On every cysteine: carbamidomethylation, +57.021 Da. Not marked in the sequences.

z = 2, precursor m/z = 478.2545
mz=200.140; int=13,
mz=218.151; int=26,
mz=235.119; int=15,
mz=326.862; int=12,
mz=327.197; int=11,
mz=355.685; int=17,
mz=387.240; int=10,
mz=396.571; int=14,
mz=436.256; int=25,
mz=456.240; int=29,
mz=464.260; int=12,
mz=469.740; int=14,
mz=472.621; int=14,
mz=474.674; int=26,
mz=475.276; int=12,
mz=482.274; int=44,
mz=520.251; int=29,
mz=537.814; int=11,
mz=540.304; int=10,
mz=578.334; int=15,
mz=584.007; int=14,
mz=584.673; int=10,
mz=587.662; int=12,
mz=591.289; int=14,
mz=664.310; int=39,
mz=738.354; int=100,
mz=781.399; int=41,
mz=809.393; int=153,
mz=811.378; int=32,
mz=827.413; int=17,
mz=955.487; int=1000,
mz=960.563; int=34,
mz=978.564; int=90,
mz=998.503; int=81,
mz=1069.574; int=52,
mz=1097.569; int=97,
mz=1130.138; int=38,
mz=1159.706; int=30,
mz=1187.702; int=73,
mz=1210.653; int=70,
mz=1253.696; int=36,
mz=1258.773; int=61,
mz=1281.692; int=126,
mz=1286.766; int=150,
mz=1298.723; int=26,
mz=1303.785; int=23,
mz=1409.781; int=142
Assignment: TFRDAFAK, probability 90%
Elemental formula: C44H66N12O12
Precursor mass error: +2.2 ppm
Ions assigned:
mz=200.140; int=13; ion=y_2-H2O+,
mz=218.151; int=26; ion=y_2+,
mz=235.119; int=15; ion=n/a,
mz=326.862; int=12; ion=n/a,
mz=327.197; int=11; ion=n/a,
mz=355.685; int=17; ion=n/a,
mz=387.240; int=10; ion=n/a,
mz=396.571; int=14; ion=n/a,
mz=436.256; int=25; ion=y_4+,
mz=456.240; int=29; ion=n/a,
mz=464.260; int=12; ion=n/a,
mz=469.740; int=14; ion=parent-NH3++,
mz=472.621; int=14; ion=n/a,
mz=474.674; int=26; ion=n/a,
mz=475.276; int=12; ion=n/a,
mz=482.274; int=44; ion=n/a,
mz=520.251; int=29; ion=b_4+,
mz=537.814; int=11; ion=n/a,
mz=540.304; int=10; ion=n/a,
mz=578.334; int=15; ion=n/a,
mz=584.007; int=14; ion=n/a,
mz=584.673; int=10; ion=n/a,
mz=587.662; int=12; ion=n/a,
mz=591.289; int=14; ion=b_5+,
mz=664.310; int=39; ion=n/a,
mz=738.354; int=100; ion=b_6+,
mz=781.399; int=41; ion=a_7+,
mz=809.393; int=153; ion=b_7+,
mz=811.378; int=32; ion=n/a,
mz=827.413; int=17; ion=n/a,
mz=955.487; int=1000; ion=n/a,
mz=960.563; int=34; ion=n/a,
mz=978.564; int=90; ion=n/a,
mz=998.503; int=81; ion=n/a,
mz=1069.574; int=52; ion=n/a,
mz=1097.569; int=97; ion=n/a,
mz=1130.138; int=38; ion=n/a,
mz=1159.706; int=30; ion=n/a,
mz=1187.702; int=73; ion=n/a,
mz=1210.653; int=70; ion=n/a,
mz=1253.696; int=36; ion=n/a,
mz=1258.773; int=61; ion=n/a,
mz=1281.692; int=126; ion=n/a,
mz=1286.766; int=150; ion=n/a,
mz=1298.723; int=26; ion=n/a,
mz=1303.785; int=23; ion=n/a,
mz=1409.781; int=142; ion=n/a
Probably mixed in: REEIERGQVLAKPGTIKPHTK [z=5] - 482.274: y_4+, 998.503: b_8+, 1097.569: b_9+, 1210.653: b_10+, 1281.692: b_11+, 1409.781: b_12+

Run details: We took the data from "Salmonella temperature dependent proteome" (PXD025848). Species: Salmonella enterica subsp. enterica serovar Typhimurium str. 14028S. The study examines how Salmonella Typhimurium adapts its proteome to growth outside the host, combining nutrient-rich (LB) or minimal (PCN) medium with growth temperatures from 8 °C to 37 °C. Whole-cell lysates of wild-type cultures at late-log phase were analysed by label-free quantification, with three biological replicates per condition. Each lower temperature was compared with 37 °C in the same medium. Sample details: strain: 14028s (NCTC 12023); genotype: wild type; material: whole cell lysate; treatment: growth temperature 20 °C; medium: LB medium. Proteolysis was carried out with trypsin. The instrument used was Q Exactive.